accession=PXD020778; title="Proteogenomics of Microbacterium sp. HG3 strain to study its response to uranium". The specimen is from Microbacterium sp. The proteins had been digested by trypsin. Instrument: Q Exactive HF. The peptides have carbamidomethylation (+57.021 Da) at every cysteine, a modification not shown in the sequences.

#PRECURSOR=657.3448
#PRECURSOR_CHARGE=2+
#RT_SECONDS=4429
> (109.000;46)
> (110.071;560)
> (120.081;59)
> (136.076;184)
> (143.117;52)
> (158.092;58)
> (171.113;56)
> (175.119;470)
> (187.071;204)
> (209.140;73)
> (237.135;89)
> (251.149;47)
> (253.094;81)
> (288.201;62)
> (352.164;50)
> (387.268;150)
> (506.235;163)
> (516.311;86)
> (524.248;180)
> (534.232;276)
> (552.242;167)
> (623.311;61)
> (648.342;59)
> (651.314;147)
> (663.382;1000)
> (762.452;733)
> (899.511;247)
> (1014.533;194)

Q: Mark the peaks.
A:
- 175.12: y(1)+ +R
- 288.20: y(2)+ +L
- 387.27: y(3)+ +V
- 516.31: y(4)+ +E
- 663.38: y(5)+ +F
- 762.45: y(6)+ +V
- 899.51: y(7)+ +H
- 1014.53: y(8)+ +D
- 187.07: b(2)+ +EG
- 552.24: b(5)+ +LDH
- 651.31: b(6)+ +V
- 158.09: y(1)-NH3+
- 534.23: b(5)-H2O+
- 524.25: a(5)+
- 623.31: a(6)+
- 648.34: precursor-H2O++
- 143.12: int(GL-CO)
- 171.11: int(GL)
- 209.14: int(HV-CO)
- 237.14: int(HV)
- 253.09: int(DH)
- 352.16: int(DHV)
- 110.07: H immonium
- 120.08: F immonium

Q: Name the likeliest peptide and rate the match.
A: EGLDHVFEVLR (0.99)

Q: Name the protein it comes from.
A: CarD family transcriptional regulator (NMQ05_13695, A0ACD4B3E5, Microbacterium maritypicum), residues 65 to 75.

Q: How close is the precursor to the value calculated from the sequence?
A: m/z calculated: 657.3461. Resulting error: -1.9 ppm.